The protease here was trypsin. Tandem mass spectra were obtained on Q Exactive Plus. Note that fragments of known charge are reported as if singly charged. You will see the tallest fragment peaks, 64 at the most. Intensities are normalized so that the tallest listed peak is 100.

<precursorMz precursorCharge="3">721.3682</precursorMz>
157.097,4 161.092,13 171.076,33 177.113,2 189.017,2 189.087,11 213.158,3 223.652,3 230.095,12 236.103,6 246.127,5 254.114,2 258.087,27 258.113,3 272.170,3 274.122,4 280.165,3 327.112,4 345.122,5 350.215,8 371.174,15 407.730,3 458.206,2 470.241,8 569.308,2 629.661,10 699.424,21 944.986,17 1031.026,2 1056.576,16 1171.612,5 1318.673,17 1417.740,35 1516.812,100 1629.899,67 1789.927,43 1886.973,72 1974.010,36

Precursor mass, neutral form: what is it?
First m/z − 1.00728, then × 3: 2161.083 Da.

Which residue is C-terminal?
The residue is arginine (R).

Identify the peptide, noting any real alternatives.
  TSSPC[+57.0215]IVVFDELDSLARPR (confidence 99%)

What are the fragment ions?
[(272.170, "y(2)"), (699.424, "y(6)"), (350.215, "y(6)^2"), (407.730, "y(7)^2"), (1056.576, "y(9)"), (1171.612, "y(10)"), (1318.673, "y(11)"), (1417.740, "y(12)"), (1516.812, "y(13)"), (1629.899, "y(14)"), (1789.927, "y(15)"), (1886.973, "y(16)"), (629.661, "y(16)^3"), (1974.010, "y(17)"), (1031.026, "y(18)^2"), (189.087, "b(2)"), (171.076, "b(2)-H2O"), (258.113, "b(3)-H2O"), (161.092, "a(2)"), (213.158, "int IV"), (246.127, "int C[+57.0215]I-CO"), (274.122, "int C[+57.0215]I"), (327.112, "int SPC[+57.0215]-H2O"), (345.122, "int SPC[+57.0215]"), (371.174, "int PC[+57.0215]I"), (458.206, "int SPC[+57.0215]I"), (470.241, "int PC[+57.0215]IV"), (569.308, "int PC[+57.0215]IVV")]